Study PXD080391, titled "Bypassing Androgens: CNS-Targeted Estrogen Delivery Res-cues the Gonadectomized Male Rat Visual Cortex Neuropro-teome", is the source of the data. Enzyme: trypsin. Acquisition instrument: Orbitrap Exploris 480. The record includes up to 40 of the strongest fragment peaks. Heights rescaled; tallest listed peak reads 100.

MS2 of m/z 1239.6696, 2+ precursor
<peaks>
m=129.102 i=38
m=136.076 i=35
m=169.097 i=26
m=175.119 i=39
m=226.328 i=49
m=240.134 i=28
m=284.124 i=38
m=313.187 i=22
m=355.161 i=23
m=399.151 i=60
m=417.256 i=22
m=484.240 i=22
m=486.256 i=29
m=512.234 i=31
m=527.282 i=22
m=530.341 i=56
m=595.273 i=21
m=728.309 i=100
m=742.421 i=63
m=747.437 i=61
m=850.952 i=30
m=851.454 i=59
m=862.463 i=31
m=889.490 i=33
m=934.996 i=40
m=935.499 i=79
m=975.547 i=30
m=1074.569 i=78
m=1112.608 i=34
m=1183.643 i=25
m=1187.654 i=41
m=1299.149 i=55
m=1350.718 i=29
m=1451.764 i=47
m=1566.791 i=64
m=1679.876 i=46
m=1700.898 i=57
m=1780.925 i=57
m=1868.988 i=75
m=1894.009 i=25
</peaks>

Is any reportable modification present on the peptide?
No, there is none to report.

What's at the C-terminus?
Arginine [R].

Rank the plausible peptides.
LVDGSLLTLDTYLGQFPDIKNR
Probability: 0.99

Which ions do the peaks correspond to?
136.076: imm(Y) | 175.119: y1 | 417.256: y3 | 530.341: y4 | 742.421: y6 | 889.490: y7 | 1074.569: y9 | 1187.654: y10 | 1350.718: y11 | 1451.764: y12 | 1566.791: y13 | 1679.876: y14 | 1780.925: y15 | 1894.009: y16
Likely also present: GSITSVQAIYVPADDLTDPAPATTFAHLDATTVLSR, charge 3, m/z 1238.96; its peaks: 747.437: y7 | 862.463: y8 | 975.547: y9 | 1112.608: y10 | 1183.643: y11 | 1700.898: y16 | 1868.988: y18